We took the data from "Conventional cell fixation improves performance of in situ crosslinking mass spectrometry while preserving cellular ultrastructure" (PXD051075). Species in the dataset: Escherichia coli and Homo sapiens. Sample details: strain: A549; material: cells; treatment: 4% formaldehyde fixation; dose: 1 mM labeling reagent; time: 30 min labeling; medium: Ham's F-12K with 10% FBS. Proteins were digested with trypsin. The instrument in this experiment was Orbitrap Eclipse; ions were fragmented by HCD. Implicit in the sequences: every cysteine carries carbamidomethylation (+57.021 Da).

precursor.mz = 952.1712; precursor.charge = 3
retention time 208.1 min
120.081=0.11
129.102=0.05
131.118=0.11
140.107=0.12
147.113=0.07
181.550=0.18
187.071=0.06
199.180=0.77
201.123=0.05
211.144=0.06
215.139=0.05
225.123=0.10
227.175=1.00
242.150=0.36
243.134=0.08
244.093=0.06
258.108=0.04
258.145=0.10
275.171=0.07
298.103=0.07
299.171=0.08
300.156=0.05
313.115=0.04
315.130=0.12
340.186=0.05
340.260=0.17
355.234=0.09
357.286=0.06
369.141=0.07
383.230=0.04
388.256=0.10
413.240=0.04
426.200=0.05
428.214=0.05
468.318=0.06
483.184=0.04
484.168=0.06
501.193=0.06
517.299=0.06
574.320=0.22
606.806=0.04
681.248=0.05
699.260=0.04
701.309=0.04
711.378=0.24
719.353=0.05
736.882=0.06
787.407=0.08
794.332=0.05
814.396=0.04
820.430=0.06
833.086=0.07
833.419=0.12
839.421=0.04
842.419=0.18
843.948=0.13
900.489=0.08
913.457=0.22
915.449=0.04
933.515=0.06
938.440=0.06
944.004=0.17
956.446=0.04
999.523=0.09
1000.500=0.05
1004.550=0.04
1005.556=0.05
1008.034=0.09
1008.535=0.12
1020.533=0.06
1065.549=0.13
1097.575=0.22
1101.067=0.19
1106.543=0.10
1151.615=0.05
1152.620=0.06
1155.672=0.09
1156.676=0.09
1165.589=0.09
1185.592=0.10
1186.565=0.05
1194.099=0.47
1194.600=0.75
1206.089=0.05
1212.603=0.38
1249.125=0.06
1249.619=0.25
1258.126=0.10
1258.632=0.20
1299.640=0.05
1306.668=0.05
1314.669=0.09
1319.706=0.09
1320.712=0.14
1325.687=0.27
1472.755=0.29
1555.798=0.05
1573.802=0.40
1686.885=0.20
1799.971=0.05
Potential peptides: {"LLLQGEADQSLLTFIDK(prop)AMHGELQK": "90%"}
Modified residues: propionylation on K17
Molecular formula: C127H208N32O40S
Mass error: -1.0 ppm
Intensity explained: 78%
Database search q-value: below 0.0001
Protein match: DNA-dependent protein kinase catalytic subunit (PRKDC, P78527)
Residues: 3051-3075
Measured neutral mass: 2853.492 Da
Residues the ladder does not order: none
Assigned peaks:
imm. F 120.08
y1-18 129.10
y1 147.11
internal GE 187.07
a2 199.18
internal SL 201.12
internal LT 215.14
internal EL-18 225.12
b2 227.18
internal LQ 242.15
internal EL 243.13
internal DQ 244.09
internal GEA 258.11
y2-17 258.15
y2 275.17
internal LQG 299.17
internal DK(prop) 300.16
internal QGE 315.13
b3 340.26
internal LLQ 355.23
y3 388.26
internal IDK(prop) 413.24
internal LQGE 428.21
b4 468.32
y4 517.30
y5 574.32
y10(2+) 606.81
y6 711.38
y12(2+) 736.88
y13(2+) 787.41
y7 842.42
y14(2+) 843.95
y15(2+) 900.49
y8 913.46
y16(2+) 944.00
y17-17(2+) 999.52
y17(2+) 1008.03
y17(2+) M+1 1008.54
y18(2+) 1065.55
y9 1097.58
y19(2+) 1101.07
y20(2+) 1165.59
y21-17(2+) 1185.59
y21(2+) 1194.10
y10-18 1194.60
y10 1212.60
y22-18(2+) 1249.13
y22-17(2+) 1249.62
y22(2+) 1258.13
y22(2+) M+1 1258.63
y23(2+) 1314.67
y11 1325.69
y12 1472.76
y13-18 1555.80
y13 1573.80
y14 1686.89
y15 1799.97